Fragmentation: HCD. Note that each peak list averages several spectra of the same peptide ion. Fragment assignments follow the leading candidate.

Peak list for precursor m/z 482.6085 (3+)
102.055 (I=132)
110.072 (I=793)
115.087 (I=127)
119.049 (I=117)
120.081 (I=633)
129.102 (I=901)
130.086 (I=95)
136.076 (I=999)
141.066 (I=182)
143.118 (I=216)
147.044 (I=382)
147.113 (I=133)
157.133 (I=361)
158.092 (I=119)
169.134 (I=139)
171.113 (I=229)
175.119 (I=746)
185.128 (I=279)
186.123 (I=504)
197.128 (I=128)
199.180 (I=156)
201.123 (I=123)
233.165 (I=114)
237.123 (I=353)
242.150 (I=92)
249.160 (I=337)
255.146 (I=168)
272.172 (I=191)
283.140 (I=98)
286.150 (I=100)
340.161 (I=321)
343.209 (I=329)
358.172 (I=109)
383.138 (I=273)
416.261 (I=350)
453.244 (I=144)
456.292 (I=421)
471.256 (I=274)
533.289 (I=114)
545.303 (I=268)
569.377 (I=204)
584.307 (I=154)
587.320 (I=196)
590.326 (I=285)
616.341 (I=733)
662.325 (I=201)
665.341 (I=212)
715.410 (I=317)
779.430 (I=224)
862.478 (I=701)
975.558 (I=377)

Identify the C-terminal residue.
That is arginine (R).

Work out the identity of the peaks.
102.055 immonium E | 120.081 immonium F | 143.118 a2 | 158.092 y1-17 | 171.113 b2 | 175.119 y1 | 358.172 int GDGK | 416.261 y3 | 453.244 b5-18 | 471.256 b5 | 545.303 y4 | 616.341 y5 | 715.410 y6 | 862.478 y7 | 975.558 y8

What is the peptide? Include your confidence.
#1 IGDGKIFVAELQR [99%]

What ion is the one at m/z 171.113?
m/z 171.113 represents b2, namely the first 2 residues (IG), charge 1+.

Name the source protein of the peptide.
Nitrogen regulatory protein GlnK (glnK, P0AC55), residues 86 to 98.

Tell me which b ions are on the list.
b2 and b5.

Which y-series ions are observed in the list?
y1, y3, y4, y5, y6, y7 and y8.